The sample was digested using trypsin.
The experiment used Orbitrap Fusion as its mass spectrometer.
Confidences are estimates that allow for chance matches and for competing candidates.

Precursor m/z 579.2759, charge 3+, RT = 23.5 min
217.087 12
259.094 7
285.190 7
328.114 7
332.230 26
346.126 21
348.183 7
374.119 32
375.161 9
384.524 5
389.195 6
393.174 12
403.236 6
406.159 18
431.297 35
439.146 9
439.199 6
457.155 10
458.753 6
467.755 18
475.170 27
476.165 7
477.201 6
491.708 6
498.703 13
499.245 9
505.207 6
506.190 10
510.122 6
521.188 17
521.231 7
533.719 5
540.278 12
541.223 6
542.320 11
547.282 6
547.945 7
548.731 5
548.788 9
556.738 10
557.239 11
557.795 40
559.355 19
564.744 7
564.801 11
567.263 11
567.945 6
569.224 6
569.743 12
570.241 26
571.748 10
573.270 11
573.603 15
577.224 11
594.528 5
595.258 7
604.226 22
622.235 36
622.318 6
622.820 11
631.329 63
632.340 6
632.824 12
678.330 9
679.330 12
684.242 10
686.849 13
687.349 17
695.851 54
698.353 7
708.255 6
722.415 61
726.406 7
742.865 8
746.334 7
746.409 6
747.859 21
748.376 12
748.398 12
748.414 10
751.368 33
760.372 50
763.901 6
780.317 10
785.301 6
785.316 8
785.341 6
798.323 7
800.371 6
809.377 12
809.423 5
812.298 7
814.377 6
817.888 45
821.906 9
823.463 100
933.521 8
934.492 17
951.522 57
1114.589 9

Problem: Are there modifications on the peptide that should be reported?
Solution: No modification to report.

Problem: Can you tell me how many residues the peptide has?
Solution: Length: 14 residues.

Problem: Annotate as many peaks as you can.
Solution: {"y3 +GKK": 332.23, "y4 +V": 431.30, "y5 +Q": 559.36, "y6 +Y": 722.42, "y7 +T": 823.46, "y8 +Q": 951.52, "y9 +Y": 1114.59, "y9(2+)": 557.80, "y10(2+) +F": 631.33, "y11(2+) +E": 695.85, "y12(2+) +E": 760.37, "y13(2+) +D": 817.89, "b3 +TDE": 346.13, "b4 +E": 475.17, "b5 +F": 622.24, "b6 +Y": 785.30, "y5-17": 542.32, "y7-18(2+)": 403.24, "y8-18": 933.52, "y8-17": 934.49, "y8-17(2+)": 467.76, "y9-18(2+)": 548.79, "y10-18(2+)": 622.32, "y10-17(2+)": 622.82, "y11-18(2+)": 686.85, "y11-17(2+)": 687.35, "y12-18(2+)": 751.37, "y13-17(2+)": 809.38, "b3-18": 328.11, "b4-18": 457.16, "b5-18": 604.23, "precursor-18(3+)": 573.27, "precursor-17(3+)": 573.60, "internal EE": 259.09, "internal VGK": 285.19, "internal DEE": 374.12, "internal YQT": 393.17, "internal EEF": 406.16, "internal FYQ": 439.20, "internal DEEF": 521.19, "internal QTYQ": 521.23, "internal EEFY": 569.22}

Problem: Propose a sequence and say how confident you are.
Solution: TDEEFYQTYQVGKK [99%]